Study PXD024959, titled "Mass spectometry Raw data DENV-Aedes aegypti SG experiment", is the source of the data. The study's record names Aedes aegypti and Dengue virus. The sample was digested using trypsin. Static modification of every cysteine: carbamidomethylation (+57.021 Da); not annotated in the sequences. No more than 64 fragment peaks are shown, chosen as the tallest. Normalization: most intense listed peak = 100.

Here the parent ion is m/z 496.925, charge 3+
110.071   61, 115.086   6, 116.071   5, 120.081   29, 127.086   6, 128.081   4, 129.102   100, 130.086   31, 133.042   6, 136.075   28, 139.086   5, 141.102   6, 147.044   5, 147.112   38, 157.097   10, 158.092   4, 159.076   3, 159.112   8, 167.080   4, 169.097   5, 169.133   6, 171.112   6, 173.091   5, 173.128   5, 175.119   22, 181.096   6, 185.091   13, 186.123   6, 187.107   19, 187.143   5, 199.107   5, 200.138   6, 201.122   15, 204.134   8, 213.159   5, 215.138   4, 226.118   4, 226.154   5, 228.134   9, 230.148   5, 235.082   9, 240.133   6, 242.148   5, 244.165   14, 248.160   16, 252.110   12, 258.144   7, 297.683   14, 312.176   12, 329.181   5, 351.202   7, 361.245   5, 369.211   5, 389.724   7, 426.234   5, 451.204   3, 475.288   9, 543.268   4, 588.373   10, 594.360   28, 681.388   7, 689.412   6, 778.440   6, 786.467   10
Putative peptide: NHKYCPTINLTK (confidence 0.99)
Molecular formula: C65H105N19O19S; Matched intensity: 49%; Bond coverage: 8 of 11; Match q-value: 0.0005; Measured neutral mass: 1487.753 Da; Residues the ladder does not order: N1-H2, K3-Y4, P6-T7
Interpreted peaks:
* 129.102 = y1-H2O
* 110.071 = immonium H
* 147.112 = y1
* 130.086 = y1-NH3
* 136.075 = immonium Y
* 248.160 = y2
* 252.110 = b2
* 786.467 = y7
* 588.373 = y5
* 475.288 = y4
* 235.082 = b2-NH3
* 133.042 = immonium C(cam)
* 116.071 = y2-NH3^2
* 329.181 = internal-TIN
* 230.148 = y2-H2O
* 361.245 = y3
* 426.234 = internal-PTIN
* 543.268 = b4
* 451.204 = b7^2